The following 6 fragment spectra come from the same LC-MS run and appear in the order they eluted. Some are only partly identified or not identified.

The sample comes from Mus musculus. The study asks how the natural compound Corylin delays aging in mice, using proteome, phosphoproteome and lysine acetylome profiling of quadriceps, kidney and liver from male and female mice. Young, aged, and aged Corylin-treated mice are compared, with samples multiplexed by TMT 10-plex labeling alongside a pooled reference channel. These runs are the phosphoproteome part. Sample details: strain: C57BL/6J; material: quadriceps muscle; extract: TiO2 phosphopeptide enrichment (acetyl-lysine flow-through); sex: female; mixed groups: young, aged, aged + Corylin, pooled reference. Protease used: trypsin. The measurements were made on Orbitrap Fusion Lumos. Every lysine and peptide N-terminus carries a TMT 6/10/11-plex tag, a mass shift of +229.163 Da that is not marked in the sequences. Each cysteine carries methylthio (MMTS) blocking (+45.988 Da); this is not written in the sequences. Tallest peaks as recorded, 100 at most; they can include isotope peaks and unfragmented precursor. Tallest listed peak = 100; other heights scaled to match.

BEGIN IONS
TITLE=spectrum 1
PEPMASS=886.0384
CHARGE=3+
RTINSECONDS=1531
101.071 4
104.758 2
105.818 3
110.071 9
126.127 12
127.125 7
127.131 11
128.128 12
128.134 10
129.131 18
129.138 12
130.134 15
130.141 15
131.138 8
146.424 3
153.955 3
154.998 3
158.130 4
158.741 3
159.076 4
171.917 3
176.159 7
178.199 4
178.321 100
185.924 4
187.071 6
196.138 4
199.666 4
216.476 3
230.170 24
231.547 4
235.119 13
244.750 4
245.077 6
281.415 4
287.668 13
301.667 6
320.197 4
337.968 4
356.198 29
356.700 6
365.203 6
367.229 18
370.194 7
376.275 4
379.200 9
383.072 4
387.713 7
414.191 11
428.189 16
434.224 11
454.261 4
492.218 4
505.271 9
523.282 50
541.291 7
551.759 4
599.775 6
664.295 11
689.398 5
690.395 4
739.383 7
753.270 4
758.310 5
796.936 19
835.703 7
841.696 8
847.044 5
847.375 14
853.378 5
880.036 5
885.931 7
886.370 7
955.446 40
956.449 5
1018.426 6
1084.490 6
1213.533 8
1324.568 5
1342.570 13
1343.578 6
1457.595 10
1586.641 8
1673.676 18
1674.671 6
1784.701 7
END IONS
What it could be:
* HSS(ph)PHQSEDEEEPRDGPLGED - secure, 99%
Protein: Glycogen [starch] synthase, muscle (Gys1, Q9Z1E4); Organism: Mus musculus; Specificity: one end was not made by the enzyme
Ions assigned: y9 at 955.446; y10 at 1084.490; y11 at 1213.533; y12 at 1342.570; y13 at 1457.595; y14 at 1586.641; y15 at 1673.676; y18 2+ at 1018.426; b1 at 367.229; b2 at 454.261; b5 2+ at 428.189; b6 2+ at 492.218; y2-H2O at 245.077; y12-H2O at 1324.568; y16-NH3 at 1784.701; b3-H3PO4 at 523.282; b5-H3PO4 2+ at 379.200; parent-H3PO4 3+ at 853.378; parent-H2O 3+ at 880.036; imm. Q at 101.071; imm. H at 110.071; intact tag at 230.170; reporter ion at 126.127; reporter ion at 127.125; reporter ion at 127.131; reporter ion at 128.128; reporter ion at 128.134; reporter ion at 129.131; reporter ion at 129.138; reporter ion at 130.134; reporter ion at 130.141; reporter ion at 131.138; y9 M+1 at 956.449; y12 M+1 at 1343.578; y15 M+1 at 1674.671

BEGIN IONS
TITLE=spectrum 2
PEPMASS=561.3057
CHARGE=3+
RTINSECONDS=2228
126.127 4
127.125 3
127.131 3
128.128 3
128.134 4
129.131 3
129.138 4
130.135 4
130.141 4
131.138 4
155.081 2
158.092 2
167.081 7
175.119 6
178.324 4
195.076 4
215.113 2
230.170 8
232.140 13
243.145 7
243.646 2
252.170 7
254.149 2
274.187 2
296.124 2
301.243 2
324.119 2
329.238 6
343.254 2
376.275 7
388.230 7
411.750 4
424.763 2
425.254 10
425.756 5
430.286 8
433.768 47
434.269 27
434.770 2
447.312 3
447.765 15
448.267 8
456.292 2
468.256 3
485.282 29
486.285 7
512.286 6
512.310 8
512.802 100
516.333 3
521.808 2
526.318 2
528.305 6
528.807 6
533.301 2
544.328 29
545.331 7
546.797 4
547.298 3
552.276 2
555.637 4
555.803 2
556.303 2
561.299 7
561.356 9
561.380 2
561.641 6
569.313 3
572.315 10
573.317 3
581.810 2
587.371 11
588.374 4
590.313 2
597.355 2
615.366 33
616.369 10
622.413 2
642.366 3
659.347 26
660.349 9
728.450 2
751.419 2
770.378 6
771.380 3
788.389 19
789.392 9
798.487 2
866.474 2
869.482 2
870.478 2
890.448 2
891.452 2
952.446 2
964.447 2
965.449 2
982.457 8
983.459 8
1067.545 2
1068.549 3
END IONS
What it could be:
* VTNAIS(-h2o)PESSPGVGR - probable, 85%
* other - outside chance, 15%
Protein: Pericentriolar material 1 protein (Pcm1, Q9R0L6); Organism: Mus musculus
Ions assigned: y1 at 175.119; y2 at 232.140; y4 at 388.230; y5 at 485.282; y5 2+ at 243.145; y6 at 572.315; y7 at 659.347; y8 at 788.389; y11 at 1067.545; b1 at 329.238; b2 at 430.286; b3 at 544.328; b4 at 615.366; b5 at 728.450; y1-NH3 at 158.092; y2-NH3 at 215.113; y5-NH3 at 468.256; y8-H2O at 770.378; b3-H2O at 526.318; b4-H2O at 597.355; a1 at 301.243; a3 at 516.333; a4 at 587.371; internal AIS(-h2o) at 254.149; internal S(-h2o)PE at 296.124; intact tag at 230.170; reporter ion at 126.127; reporter ion at 127.125; reporter ion at 127.131; reporter ion at 128.128; reporter ion at 128.134; reporter ion at 129.131; reporter ion at 129.138; reporter ion at 130.135; reporter ion at 130.141; reporter ion at 131.138; y5 2+ M+1 at 243.646; y5 M+1 at 486.285; b3 M+1 at 545.331; y6 M+1 at 573.317; a4 M+1 at 588.374; b4 M+1 at 616.369; y7 M+1 at 660.349; y8-H2O M+1 at 771.380; y8 M+1 at 789.392; y11 M+1 at 1068.549

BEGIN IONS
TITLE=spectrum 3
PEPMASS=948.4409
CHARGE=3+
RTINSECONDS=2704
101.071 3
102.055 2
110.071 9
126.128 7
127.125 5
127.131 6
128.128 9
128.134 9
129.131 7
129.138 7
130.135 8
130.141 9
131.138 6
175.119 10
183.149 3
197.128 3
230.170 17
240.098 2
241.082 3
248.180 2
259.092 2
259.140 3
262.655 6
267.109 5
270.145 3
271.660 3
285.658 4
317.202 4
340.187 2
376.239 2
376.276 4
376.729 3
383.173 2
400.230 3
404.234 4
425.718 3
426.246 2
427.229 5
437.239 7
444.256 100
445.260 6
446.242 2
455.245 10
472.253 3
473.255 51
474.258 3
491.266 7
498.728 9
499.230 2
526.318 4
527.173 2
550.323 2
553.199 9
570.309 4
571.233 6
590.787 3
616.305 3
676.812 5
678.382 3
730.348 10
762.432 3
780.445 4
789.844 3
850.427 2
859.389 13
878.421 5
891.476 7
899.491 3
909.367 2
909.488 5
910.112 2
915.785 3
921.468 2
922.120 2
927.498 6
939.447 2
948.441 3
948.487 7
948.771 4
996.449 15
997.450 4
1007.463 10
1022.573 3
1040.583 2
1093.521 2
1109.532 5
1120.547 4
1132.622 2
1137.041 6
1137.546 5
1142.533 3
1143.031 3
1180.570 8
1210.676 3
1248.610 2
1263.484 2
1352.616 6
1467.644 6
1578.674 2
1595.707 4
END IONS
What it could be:
* SSS(ph)PPIEIQQN(deam)GDALHENGDPATR - probable, 90%
Protein: NEDD4-like E3 ubiquitin-protein ligase WWP1 (Wwp1, Q8BZZ3); Organism: Mus musculus
Ions assigned: y1 at 175.119; y4 at 444.256; y6 at 616.305; y7 at 730.348; y8 at 859.389; y9 at 996.449; y9 2+ at 498.728; y10 at 1109.532; y11 at 1180.570; y11 2+ at 590.787; y13 at 1352.616; y13 2+ at 676.812; y14 at 1467.644; y15 at 1595.707; y21 2+ at 1137.041; b1 at 317.202; b2 at 404.234; b3 at 571.233; b6 at 878.421; b7 at 1007.463; b8 at 1120.547; b9 at 1248.610; y2-NH3 at 259.140; y4-H2O at 426.246; y4-NH3 at 427.229; y15-NH3 at 1578.674; y15-NH3 2+ at 789.844; b3-H3PO4 at 473.255; b4-H3PO4 at 570.309; b6-H3PO4 at 780.445; b7-H3PO4 at 909.488; b8-H3PO4 at 1022.573; a2 at 376.239; a6 at 850.427; parent-H3PO4 3+ at 915.785; parent 3+ at 948.441; internal HE at 267.109; internal PAT at 270.145; internal PIE at 340.187; internal PPIE at 437.239; internal PPIEI at 550.323; internal PPIEIQ at 678.382; imm. Q at 101.071; imm. E at 102.055; imm. H at 110.071; intact tag at 230.170; reporter ion at 126.128; reporter ion at 127.125; reporter ion at 127.131; reporter ion at 128.128; reporter ion at 128.134; reporter ion at 129.131; reporter ion at 129.138; reporter ion at 130.135; reporter ion at 130.141; reporter ion at 131.138; y4 M+1 at 445.260; b3-H3PO4 M+1 at 474.258; y9 2+ M+1 at 499.230; parent 3+ M+1 at 948.771; y9 M+1 at 997.450; y21 2+ M+1 at 1137.546

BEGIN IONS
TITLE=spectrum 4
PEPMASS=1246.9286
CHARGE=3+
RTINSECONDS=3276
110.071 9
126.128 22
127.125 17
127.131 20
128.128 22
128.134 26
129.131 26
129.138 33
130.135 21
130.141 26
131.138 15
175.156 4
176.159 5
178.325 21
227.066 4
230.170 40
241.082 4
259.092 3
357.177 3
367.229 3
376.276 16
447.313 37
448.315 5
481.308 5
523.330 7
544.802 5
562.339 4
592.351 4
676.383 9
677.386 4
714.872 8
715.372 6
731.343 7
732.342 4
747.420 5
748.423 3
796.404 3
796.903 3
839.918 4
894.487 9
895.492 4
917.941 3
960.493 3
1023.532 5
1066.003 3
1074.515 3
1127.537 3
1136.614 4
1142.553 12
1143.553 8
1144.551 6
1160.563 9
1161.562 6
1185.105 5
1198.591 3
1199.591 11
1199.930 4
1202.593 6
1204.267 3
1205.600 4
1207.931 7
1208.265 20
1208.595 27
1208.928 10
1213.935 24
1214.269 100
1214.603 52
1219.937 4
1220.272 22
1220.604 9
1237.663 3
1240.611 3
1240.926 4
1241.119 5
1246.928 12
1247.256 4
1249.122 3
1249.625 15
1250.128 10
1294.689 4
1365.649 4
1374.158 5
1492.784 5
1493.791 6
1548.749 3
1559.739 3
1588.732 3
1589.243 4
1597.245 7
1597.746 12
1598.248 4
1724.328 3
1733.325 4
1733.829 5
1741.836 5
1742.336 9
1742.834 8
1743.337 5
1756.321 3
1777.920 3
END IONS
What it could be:
* HRSNSFSDEREFS(ph)APSTPTGTLEFAGGDAK as its M+2 isotope - uncertain, 40%
* HRSNSFSDEREFSAPST(ph)PTGTLEFAGGDAK as its M+2 isotope - outside chance, 35%
* HRSNSFSDEREFSAPS(ph)TPTGTLEFAGGDAK as its M+2 isotope - outside chance, 10%
The peaks do not settle the modification site.
Protein: AHNAK nucleoprotein (Ahnak, E9Q616); Organism: Mus musculus
Ions assigned (top candidate): y1 at 376.276; y2 at 447.313; y3 at 562.339; y5 at 676.383; y6 at 747.420; y7 at 894.487; y8 at 1023.532; y9 at 1136.614; y10 at 1237.663; y11 at 1294.689; y13 at 1492.784; y16 at 1777.920; b1 at 367.229; b2 at 523.330; b8 at 1160.563; b3-H2O at 592.351; b8-H2O at 1142.553; internal APST at 357.177; imm. H at 110.071; intact tag at 230.170; reporter ion at 126.128; reporter ion at 127.125; reporter ion at 127.131; reporter ion at 128.128; reporter ion at 128.134; reporter ion at 129.131; reporter ion at 129.138; reporter ion at 130.135; reporter ion at 130.141; reporter ion at 131.138; y2 M+1 at 448.315; y5 M+1 at 677.386; y6 M+1 at 748.423; y7 M+1 at 895.492; b8-H2O M+1 at 1143.553; b8-H2O M+2 at 1144.551; b8 M+1 at 1161.562; y13 M+1 at 1493.791

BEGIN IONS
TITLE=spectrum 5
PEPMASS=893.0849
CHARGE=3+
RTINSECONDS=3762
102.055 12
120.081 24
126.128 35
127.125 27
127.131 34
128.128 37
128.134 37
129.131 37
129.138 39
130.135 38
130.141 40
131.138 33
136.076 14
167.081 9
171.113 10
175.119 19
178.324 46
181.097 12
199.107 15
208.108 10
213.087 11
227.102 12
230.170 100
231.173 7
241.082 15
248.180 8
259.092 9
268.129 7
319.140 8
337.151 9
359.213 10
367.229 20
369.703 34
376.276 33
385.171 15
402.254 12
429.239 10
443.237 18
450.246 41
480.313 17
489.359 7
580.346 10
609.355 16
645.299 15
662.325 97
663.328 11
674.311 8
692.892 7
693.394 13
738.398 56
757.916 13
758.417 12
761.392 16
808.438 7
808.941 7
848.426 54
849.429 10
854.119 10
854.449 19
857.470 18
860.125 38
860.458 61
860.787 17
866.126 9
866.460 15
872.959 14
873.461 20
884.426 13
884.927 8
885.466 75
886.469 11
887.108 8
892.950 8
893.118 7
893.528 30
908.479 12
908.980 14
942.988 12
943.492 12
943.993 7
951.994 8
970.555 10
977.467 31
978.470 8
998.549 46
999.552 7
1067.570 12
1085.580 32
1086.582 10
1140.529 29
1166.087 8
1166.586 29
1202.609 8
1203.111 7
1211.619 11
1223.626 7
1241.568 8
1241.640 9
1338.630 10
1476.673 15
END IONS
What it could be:
* HIEEFISSS(ph)PTYESVPDFQR - probable, 90%
* HIEEFISS(ph)SPTYESVPDFQR - outside chance, 10%
The peaks do not settle the modification site.
Protein: AMP deaminase 1 (Ampd1, Q3V1D3); Organism: Mus musculus; Specificity: one end was not made by the enzyme
Ions assigned (top candidate): y1 at 175.119; y3 at 450.246; y5 at 662.325; y6 at 761.392; y7 at 848.426; y8 at 977.467; y9 at 1140.529; y10 at 1241.568; y11 at 1338.630; b1 at 367.229; b2 at 480.313; b3 at 609.355; b4 at 738.398; b4 2+ at 369.703; b5 at 885.466; b5 2+ at 443.237; b6 at 998.549; b7 at 1085.580; y5-NH3 at 645.299; b7-H2O at 1067.570; b9-H3PO4 at 1241.640; a5 at 857.470; a6 at 970.555; internal PT-CO at 171.113; internal PT-H2O at 181.097; internal PT at 199.107; internal PD at 213.087; internal EE-H2O at 241.082; internal EE at 259.092; imm. E at 102.055; imm. F at 120.081; imm. Y at 136.076; intact tag at 230.170; reporter ion at 126.128; reporter ion at 127.125; reporter ion at 127.131; reporter ion at 128.128; reporter ion at 128.134; reporter ion at 129.131; reporter ion at 129.138; reporter ion at 130.135; reporter ion at 130.141; reporter ion at 131.138; intact tag M+1 at 231.173; y5 M+1 at 663.328; y7 M+1 at 849.429; b5 M+1 at 886.469; y8 M+1 at 978.470; b6 M+1 at 999.552; b7 M+1 at 1086.582

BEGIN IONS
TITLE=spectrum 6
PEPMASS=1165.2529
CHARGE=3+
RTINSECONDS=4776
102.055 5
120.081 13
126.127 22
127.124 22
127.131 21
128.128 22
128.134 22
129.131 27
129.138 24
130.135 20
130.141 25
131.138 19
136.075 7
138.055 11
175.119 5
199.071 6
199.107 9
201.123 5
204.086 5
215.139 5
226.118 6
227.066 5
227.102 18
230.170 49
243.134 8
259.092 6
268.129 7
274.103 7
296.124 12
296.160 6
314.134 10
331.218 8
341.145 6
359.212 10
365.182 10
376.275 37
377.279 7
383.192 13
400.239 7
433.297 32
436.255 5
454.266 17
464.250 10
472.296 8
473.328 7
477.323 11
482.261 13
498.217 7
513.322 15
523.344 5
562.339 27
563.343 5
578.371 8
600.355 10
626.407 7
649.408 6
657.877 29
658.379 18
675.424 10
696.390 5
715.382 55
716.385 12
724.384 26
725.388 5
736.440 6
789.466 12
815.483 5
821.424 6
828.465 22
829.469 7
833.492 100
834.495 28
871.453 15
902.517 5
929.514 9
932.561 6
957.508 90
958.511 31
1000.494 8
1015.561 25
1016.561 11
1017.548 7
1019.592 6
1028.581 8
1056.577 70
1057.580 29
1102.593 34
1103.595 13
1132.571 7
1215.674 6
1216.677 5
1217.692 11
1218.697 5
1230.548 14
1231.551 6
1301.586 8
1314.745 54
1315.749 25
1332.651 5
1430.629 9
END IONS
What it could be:
* TS(ph)LLFEDDAESGSSLFGLPPTSVPSATTK as its M+1 isotope - secure, 98%
Protein: WASH complex subunit 2 (Washc2, Q6PGL7); Organism: Mus musculus
Ions assigned: y1 at 376.275; y2 at 477.323; y3 at 578.371; y4 at 649.408; y5 at 736.440; y6 at 833.492; y7 at 932.561; y8 at 1019.592; y10 at 1217.692; y11 at 1314.745; y11 2+ at 657.877; b1 at 331.218; b2 at 498.217; b4 at 724.384; b5 at 871.453; b6 at 1000.494; b8 at 1230.548; b9 at 1301.586; b10 at 1430.629; y6-H2O at 815.483; b2-H3PO4 at 400.239; b3-H3PO4 at 513.322; b4-H3PO4 at 626.407; b6-H3PO4 at 902.517; b7-H3PO4 at 1017.548; b8-H3PO4 at 1132.571; b10-H3PO4 at 1332.651; a4 at 696.390; internal ESG at 274.103; internal PPT at 296.160; internal PPTS at 383.192; internal PPTSV at 482.261; imm. E at 102.055; imm. F at 120.081; intact tag at 230.170; reporter ion at 126.127; reporter ion at 127.124; reporter ion at 127.131; reporter ion at 128.128; reporter ion at 128.134; reporter ion at 129.131; reporter ion at 129.138; reporter ion at 130.135; reporter ion at 130.141; reporter ion at 131.138; y1 M+1 at 377.279; y11 2+ M+1 at 658.379; b4 M+1 at 725.388; y6 M+1 at 834.495; y10 M+1 at 1218.697; b8 M+1 at 1231.551; y11 M+1 at 1315.749